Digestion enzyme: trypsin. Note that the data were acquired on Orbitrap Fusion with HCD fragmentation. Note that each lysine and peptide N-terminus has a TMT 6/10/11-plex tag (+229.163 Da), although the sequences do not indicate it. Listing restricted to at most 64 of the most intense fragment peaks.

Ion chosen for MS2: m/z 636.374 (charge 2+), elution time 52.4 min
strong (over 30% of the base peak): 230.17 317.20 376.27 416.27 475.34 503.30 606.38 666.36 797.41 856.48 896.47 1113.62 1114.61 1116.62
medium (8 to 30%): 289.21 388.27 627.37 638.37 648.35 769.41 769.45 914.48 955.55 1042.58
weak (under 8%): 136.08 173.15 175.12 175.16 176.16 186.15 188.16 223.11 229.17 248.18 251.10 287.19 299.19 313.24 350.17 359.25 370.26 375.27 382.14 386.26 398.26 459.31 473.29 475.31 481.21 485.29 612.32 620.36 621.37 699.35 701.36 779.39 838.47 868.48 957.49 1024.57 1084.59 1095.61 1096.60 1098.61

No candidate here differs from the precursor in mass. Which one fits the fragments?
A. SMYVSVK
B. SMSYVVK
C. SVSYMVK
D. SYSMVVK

The peptide is SVSYMVK (C). Matched b and y ions by option: 6 for A, 6 for B, 12 for C and 6 for D.

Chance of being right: 99%
Ions assigned: intact tag (230.17), y1 (376.27), b5 (797.41), b1 (317.20), b4 (666.36), y5 (856.48), b3 (503.30), y2 (475.34), y3 (606.38), b6 (896.47), b2 (416.27), a2 (388.27), y4 (769.45), y6 (955.55), a4 (638.37), a1 (289.21), precursor-H2O++ (627.37), b4-H2O (648.35), a5 (769.41), a6 (868.48), a3 (475.31), b3-H2O (485.29), b2-H2O (398.26), internal SYM (382.14), internal SY (251.10), internal VSYM (481.21), Imm-Y (136.08), b5-H2O (779.39), y5-H2O (838.47), internal SY-CO (223.11), y1-NH3 (359.25), internal VSY (350.17)